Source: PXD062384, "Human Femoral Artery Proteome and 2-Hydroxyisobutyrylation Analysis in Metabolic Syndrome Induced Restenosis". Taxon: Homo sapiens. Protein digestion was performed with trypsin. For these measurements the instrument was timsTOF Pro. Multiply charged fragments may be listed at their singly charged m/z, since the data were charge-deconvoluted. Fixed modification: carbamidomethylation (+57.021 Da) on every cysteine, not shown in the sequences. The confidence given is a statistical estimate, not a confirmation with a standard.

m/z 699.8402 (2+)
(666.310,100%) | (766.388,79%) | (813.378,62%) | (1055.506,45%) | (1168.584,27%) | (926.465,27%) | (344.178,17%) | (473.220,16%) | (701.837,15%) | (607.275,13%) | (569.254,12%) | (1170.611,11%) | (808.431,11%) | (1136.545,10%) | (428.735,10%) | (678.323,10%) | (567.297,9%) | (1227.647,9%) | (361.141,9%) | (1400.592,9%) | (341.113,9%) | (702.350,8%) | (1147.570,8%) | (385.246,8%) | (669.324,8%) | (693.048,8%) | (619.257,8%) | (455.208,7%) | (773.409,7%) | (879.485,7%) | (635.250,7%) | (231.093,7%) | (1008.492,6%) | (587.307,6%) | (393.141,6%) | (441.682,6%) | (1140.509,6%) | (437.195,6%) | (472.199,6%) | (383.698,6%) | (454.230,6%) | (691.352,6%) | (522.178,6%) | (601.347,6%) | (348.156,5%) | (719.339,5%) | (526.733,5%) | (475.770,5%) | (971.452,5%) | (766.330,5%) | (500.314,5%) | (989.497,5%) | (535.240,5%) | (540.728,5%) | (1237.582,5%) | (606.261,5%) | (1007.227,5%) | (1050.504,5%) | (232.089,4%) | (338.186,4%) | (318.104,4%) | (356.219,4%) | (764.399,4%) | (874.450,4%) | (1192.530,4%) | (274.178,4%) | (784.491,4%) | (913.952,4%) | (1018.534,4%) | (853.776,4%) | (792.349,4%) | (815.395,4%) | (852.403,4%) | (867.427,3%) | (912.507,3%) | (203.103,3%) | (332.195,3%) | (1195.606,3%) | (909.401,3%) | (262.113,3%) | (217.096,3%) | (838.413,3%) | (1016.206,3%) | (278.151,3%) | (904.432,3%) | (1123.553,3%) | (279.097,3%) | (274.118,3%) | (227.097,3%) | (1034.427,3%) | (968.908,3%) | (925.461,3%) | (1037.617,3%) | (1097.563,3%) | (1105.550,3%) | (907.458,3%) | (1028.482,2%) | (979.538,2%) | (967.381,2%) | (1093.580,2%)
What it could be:
1. TEIELFPYSGDK (confidence 0.99)
Mods: none
Molecular formula: C64H95N13O22
Calculated mass: 1397.6715 Da
Bonds covered: 6 of 11
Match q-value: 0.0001
Organism: Homo sapiens
Measured neutral mass: 1397.666 Da
Order not shown by the fragments: T1-E2, Y8-K12
Peak labels: a2 203.103 | b3 344.178 | PYS internal 348.156 | IEL internal 356.219 | b4-18 455.208 | b4 473.220 | y5 569.254 | y6 666.310 | y7 813.378 | y8 926.465 | y9 1055.506 | y10 1168.584